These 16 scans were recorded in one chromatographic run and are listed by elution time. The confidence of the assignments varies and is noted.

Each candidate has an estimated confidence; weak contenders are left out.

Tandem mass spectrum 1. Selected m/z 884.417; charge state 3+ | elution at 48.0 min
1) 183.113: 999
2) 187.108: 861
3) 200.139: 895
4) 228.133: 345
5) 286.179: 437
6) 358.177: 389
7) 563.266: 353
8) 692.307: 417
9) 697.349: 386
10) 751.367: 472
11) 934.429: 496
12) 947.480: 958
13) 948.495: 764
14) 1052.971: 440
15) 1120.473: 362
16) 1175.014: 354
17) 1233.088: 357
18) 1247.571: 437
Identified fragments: 187.108 is b2, 934.429 is y8, 1052.971 is y17^2, 286.179 is b3, 692.307 is y6, 697.349 is int(PDKVQE), 563.266 is y5
Suggested sequence: SVVATSPDKVQEC[Carbamidomethyl]QWELEADTEK picked at isotope +2
Est. probability: 0.90
Bond coverage: 6 of 22
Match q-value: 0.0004

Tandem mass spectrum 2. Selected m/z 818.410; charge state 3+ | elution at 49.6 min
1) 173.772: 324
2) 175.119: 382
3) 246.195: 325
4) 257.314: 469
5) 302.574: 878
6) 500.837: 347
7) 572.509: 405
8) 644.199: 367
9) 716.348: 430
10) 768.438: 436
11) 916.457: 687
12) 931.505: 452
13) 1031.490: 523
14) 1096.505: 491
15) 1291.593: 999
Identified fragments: 916.457 is y8, 1031.490 is y9, 931.505 is b7, 768.438 is b6, 716.348 is y6, 175.119 is y1
Suggested sequence: QLRQELYTQPYDSIDFAAHR picked at isotope +2
Est. probability: 0.90
Bond coverage: 6 of 19
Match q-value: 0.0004

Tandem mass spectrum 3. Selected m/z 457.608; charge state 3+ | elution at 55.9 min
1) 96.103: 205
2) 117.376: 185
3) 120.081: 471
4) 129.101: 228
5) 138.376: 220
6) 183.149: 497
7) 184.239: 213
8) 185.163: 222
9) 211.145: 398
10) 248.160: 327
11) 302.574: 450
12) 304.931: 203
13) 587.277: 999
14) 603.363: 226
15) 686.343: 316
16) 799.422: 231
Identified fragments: 587.277 is b5, 248.160 is y2, 686.343 is b6, 799.422 is b7, 129.101 is y1-18
Suggested sequence: SRLDDVLLPITK picked at isotope +1
Est. probability: 0.90
Bond coverage: 4 of 11
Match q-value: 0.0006

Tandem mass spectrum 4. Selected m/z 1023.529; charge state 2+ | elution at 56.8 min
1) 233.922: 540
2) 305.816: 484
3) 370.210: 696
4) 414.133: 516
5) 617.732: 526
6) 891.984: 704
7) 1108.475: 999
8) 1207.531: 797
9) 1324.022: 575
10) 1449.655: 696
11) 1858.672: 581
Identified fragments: 1108.475 is y10, 1207.531 is y11, 370.210 is b4, 1449.655 is y13
Suggested sequence: IAGQLLEIVSQSKDESDGR picked at isotope +1
Est. probability: 0.40

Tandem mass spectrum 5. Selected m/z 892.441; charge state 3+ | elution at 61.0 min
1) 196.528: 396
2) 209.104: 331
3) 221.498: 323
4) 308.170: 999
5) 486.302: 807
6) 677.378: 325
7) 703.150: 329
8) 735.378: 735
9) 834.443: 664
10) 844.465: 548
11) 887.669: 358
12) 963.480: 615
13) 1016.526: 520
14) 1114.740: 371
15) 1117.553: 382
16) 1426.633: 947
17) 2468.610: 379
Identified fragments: 308.170 is b3, 1426.633 is y12, 486.302 is y4, 735.378 is b8, 834.443 is b9, 963.480 is b10, 844.465 is y7, 1016.526 is y9, 1117.553 is b12-18, 209.104 is int(HA)
Suggested sequence: AVHAAEGVVEATIC[Carbamidomethyl]YSGDMLNPNKK picked at isotope +1
Est. probability: 0.90
Bond coverage: 8 of 24
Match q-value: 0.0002

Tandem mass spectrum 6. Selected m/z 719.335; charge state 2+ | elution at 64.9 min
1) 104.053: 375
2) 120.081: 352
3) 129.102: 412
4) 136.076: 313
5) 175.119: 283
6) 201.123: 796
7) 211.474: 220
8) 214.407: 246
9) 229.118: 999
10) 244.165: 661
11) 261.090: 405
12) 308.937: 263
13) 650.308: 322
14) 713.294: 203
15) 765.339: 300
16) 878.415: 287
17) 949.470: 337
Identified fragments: 229.118 is b2, 201.123 is a2, 244.165 is y2, 129.102 is y1-18, 261.090 is int(ME), 104.053 is immonium M, 949.470 is y9, 650.308 is y6, 136.076 is immonium Y, 765.339 is y7, 878.415 is y8
Suggested sequence: DLMEAIDN[Deamidated]GAYPK
Est. probability: 0.90
Bond coverage: 6 of 12
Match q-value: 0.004

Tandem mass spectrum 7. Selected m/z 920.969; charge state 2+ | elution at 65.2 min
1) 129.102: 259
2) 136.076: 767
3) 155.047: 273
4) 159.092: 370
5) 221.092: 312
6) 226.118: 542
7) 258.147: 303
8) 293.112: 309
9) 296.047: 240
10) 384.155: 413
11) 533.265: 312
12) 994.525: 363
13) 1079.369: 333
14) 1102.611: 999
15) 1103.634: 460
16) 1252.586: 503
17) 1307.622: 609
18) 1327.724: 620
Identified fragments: 1102.611 is y10, 136.076 is immonium Y, 1327.724 is y12, 384.155 is b3, 221.092 is b2, 129.102 is y1-18
Suggested sequence: YGYEPQPVQLQVSFGK picked at isotope +1
Est. probability: 0.85
Bond coverage: 4 of 15
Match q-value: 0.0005

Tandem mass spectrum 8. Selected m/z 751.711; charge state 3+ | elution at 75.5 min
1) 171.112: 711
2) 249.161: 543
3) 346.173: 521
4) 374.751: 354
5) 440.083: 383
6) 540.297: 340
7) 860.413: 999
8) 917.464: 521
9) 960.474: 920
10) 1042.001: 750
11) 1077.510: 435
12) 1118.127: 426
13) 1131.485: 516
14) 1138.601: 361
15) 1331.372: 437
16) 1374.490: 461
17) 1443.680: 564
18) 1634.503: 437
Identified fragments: 860.413 is y14^2, 960.474 is y16^2, 1042.001 is y17^2, 171.112 is b2, 1443.680 is y12, 1131.485 is y9, 1077.510 is y18^2
Suggested sequence: VAYSLYLAQLYEQNNQVSK with a sodium ion in place of a proton (+21.982 Da); the site is not settled
Est. probability: 0.40

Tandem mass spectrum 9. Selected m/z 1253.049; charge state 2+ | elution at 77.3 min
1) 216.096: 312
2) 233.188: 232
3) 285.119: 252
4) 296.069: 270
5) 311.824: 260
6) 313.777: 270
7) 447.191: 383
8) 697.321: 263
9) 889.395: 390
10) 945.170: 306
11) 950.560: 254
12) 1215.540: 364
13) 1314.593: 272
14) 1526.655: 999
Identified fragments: 1526.655 is y13, 889.395 is y8, 1215.540 is y10, 216.096 is b2, 1314.593 is y11, 285.119 is b3-18
Suggested sequence: NTSLDPFSDPDVYYGDEDNIAR picked at isotope +2
Est. probability: 0.60

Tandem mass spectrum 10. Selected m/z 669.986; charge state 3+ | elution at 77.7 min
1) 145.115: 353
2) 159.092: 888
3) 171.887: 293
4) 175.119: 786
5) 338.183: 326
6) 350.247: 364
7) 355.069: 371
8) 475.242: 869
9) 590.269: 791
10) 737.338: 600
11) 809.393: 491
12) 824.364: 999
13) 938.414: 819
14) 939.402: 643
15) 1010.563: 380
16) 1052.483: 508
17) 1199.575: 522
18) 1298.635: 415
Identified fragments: 824.364 is y6, 159.092 is immonium W, 475.242 is y3, 590.269 is y4, 175.119 is y1, 939.402 is y7, 737.338 is y5, 1052.483 is y8, 809.393 is b7, 338.183 is int(THV)
Suggested sequence: DGLWTHVFLN[Deamidated]SFDYHR
Est. probability: 0.85
Other possibilities: DGLWTHVFLNSFDYHR picked at isotope +1 0.05
Deamidation and a 13C precursor both add about 1 Da.
Bond coverage: 8 of 15
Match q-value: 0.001

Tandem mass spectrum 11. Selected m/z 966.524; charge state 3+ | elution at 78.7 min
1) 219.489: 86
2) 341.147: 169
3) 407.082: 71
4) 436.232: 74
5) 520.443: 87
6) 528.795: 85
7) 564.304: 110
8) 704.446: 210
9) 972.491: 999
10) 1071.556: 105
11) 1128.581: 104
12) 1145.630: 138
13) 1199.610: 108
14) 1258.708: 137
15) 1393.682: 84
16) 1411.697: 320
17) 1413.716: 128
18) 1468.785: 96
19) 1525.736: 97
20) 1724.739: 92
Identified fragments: 972.491 is y8, 1411.697 is y12, 704.446 is b6, 341.147 is int(PDQ), 1145.630 is b11, 1258.708 is b12, 1199.610 is y10, 1071.556 is y9, 1525.736 is y13, 528.795 is b10-18^2, 1393.682 is y12-18
Suggested sequence: QIVHILPEGSAILNPDQVPLC[Carbamidomethyl]IDAQR picked at isotope +1
Est. probability: 0.90
Bond coverage: 8 of 25
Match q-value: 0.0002

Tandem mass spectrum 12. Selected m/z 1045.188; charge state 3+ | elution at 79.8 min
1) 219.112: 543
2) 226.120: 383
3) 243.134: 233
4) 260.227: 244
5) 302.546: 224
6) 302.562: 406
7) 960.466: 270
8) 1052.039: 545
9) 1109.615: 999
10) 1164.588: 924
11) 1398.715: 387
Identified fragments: 1109.615 is y10, 1164.588 is y21^2, 1052.039 is y19^2, 219.112 is b2, 1398.715 is y13, 226.120 is int(PQ)
Suggested sequence: AFLSDDGVPQPAEFFLSSDPSAIVEHTKK picked at isotope +1
Est. probability: 0.60

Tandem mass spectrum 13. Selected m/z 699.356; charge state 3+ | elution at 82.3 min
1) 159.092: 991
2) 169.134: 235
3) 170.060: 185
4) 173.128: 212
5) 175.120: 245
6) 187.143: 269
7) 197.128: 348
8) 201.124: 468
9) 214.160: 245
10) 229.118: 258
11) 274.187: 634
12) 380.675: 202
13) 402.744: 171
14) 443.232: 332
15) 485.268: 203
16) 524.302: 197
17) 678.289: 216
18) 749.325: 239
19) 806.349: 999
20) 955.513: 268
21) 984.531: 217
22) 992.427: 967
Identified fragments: 806.349 is y7, 159.092 is immonium W, 992.427 is y8, 274.187 is y2, 201.124 is int(TV), 197.128 is b2-18, 187.143 is a2, 229.118 is int(LD), 175.120 is y1, 749.325 is y6, 678.289 is y5, 173.128 is int(TV-28)
Suggested sequence: LTLDVPVYTVWGAC[Carbamidomethyl]EDVR picked at isotope +3
Est. probability: 0.90
Bond coverage: 6 of 17
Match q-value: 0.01

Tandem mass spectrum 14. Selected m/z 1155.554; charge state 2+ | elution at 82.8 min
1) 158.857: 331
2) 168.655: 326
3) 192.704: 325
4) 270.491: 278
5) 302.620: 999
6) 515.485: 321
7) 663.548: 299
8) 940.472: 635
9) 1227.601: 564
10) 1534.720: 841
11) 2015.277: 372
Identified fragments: 1534.720 is y13, 940.472 is y9, 1227.601 is y11
Suggested sequence: QYEQLLC[Carbamidomethyl]FWTPEIGSNPAR picked at isotope +1
Est. probability: 0.60

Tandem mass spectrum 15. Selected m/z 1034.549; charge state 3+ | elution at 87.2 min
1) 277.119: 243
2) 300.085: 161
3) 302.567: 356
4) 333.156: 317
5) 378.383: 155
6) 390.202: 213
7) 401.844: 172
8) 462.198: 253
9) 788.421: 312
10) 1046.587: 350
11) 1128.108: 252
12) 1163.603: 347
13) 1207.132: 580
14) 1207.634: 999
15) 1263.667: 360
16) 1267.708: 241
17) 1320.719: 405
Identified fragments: 1207.634 is y21^2 M+1, 1207.132 is y21^2, 1263.667 is y22^2, 1046.587 is y18^2, 1163.603 is y20^2, 333.156 is b3, 462.198 is b4, 1128.108 is y19^2, 277.119 is int(FE), 390.202 is int(FEL)
Suggested sequence: NAFELLSAYDELVTLGYRENLSLTQIK picked at isotope +1
Est. probability: 0.90
Bond coverage: 7 of 26
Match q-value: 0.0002

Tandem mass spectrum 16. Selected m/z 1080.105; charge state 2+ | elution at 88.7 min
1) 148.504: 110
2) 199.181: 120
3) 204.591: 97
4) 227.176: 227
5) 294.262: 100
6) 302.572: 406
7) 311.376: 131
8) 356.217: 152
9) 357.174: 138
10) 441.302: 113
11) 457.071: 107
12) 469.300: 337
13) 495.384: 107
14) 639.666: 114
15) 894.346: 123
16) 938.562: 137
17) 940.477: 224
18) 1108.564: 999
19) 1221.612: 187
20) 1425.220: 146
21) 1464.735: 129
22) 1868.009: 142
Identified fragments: 1108.564 is y10, 469.300 is b4, 227.176 is b2, 940.477 is y8, 356.217 is int(ILE), 357.174 is int(LNE), 938.562 is b8, 1464.735 is y13, 199.181 is a2
Suggested sequence: LILELLNEIPAPDYFSIAK
Est. probability: 0.90
Bond coverage: 6 of 18
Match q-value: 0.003
Termini: one end was not made by the enzyme

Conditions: Source species: Aspergillus brasiliensis CBS 101740. Proteins briefly migrated in SDS-PAGE, excised as a single band, cysteines alkylated, trypsin digested; label-free LC-MS/MS on a Q Exactive HF. Sample conditions: strain: CBS 101740; material: conidia; treatment: untreated control; dose: 0 J/cm2. Digestion: trypsin. The instrument used was Q Exactive HF.